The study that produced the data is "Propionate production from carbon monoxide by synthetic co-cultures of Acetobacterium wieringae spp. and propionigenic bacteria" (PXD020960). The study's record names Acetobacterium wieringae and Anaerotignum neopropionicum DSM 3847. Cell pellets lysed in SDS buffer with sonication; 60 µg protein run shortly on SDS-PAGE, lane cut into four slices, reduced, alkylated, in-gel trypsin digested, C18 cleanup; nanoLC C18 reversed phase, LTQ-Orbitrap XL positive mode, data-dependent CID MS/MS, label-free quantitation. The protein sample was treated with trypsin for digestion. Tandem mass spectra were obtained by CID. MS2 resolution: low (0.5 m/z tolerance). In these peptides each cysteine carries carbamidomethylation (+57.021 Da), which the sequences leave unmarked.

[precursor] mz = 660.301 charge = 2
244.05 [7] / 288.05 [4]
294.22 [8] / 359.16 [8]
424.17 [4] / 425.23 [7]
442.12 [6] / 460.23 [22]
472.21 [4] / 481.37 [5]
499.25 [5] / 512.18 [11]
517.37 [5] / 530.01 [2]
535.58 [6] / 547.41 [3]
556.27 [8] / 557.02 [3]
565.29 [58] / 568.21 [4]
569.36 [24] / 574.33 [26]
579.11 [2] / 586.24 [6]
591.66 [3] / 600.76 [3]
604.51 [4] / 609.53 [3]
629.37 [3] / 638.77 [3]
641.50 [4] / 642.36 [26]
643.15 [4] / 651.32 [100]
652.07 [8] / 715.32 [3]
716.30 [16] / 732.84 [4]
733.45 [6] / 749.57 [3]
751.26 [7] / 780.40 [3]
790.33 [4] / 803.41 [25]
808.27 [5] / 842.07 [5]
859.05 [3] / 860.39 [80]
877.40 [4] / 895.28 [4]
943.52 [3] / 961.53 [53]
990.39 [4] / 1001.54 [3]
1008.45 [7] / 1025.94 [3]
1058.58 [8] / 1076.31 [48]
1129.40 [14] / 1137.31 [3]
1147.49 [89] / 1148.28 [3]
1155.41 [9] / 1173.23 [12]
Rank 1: TAADTGSFGSMFK
Confidence: 0.99
Runners-up: none in contention
Elemental formula: C57H86N14O20S | Monoisotopic mass: 1318.5864 Da | Share of listed intensity explained: 81% | Backbone bonds with an ion: 10 of 12 | Taxon: Acetobacterium wieringae | Order not fixed by the main ion series: T1-A2, F12-K13
Ion assignments: y2 (294.22), y3 (425.23), y4 (512.18), y5 (569.36), y6 (716.30), y7 (803.41), y8 (860.39), y9 (961.53), y10 (1076.31), y11 (1147.49), y11++ (574.33), b3 (244.05), b4 (359.16), b5 (460.23), b6 (517.37), b8 (751.26), b9 (808.27), b10 (895.28), y9-H2O (943.52), y11-H2O (1129.40), y11-H2O++ (565.29), b5-H2O (442.12), b6-H2O (499.25), b7-H2O (586.24), b9-H2O (790.33), b10-H2O (877.40), b11-H2O (1008.45), b12-H2O (1155.41), a9 (780.40), p-H2O++ (651.32), p-NH3++ (652.07)